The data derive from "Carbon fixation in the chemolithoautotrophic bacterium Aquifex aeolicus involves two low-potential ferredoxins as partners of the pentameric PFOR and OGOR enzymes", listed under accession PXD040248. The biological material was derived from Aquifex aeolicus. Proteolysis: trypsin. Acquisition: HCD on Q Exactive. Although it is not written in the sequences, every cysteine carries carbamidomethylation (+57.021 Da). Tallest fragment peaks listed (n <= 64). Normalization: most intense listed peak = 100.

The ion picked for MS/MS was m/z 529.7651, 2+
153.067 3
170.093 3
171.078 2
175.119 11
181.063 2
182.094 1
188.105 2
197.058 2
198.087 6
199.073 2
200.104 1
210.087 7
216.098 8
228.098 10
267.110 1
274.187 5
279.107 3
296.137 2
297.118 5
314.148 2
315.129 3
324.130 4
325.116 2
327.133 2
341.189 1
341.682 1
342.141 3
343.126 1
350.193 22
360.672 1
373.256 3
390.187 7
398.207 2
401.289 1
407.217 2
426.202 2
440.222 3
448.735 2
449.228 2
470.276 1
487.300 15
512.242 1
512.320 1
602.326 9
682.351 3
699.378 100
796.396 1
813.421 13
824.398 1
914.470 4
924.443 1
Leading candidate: GSTNPDNVVR
Certainty: confident
Formula: C42H71N15O17
Calculated mass: 1057.5152 Da
Precursor error: +0.4 ppm
Matched intensity: 78%
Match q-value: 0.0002
Protein: Small ribosomal subunit protein uS5 (rpsE, O67563)
Cleavage: one end was not made by the enzyme
Order taken from the database: G1-S2
Labelled peaks: 175.119 = y1, 188.105 = internal TN-CO, 198.087 = internal TN-H2O, 216.098 = internal TN, 228.098 = b3-H2O, 274.187 = y2, 341.189 = y6-H2O²⁺, 341.682 = y6-NH3²⁺, 342.141 = b4-H2O, 343.126 = b4-NH3, 350.193 = y6²⁺, 373.256 = y3, 398.207 = y7-H2O²⁺, 407.217 = y7²⁺, 426.202 = internal PDNV, 448.735 = y8-H2O²⁺, 449.228 = y8-NH3²⁺, 470.276 = y4-NH3, 487.300 = y4, 602.326 = y5, 682.351 = y6-NH3, 699.378 = y6, 796.396 = y7-NH3, 813.421 = y7, 914.470 = y8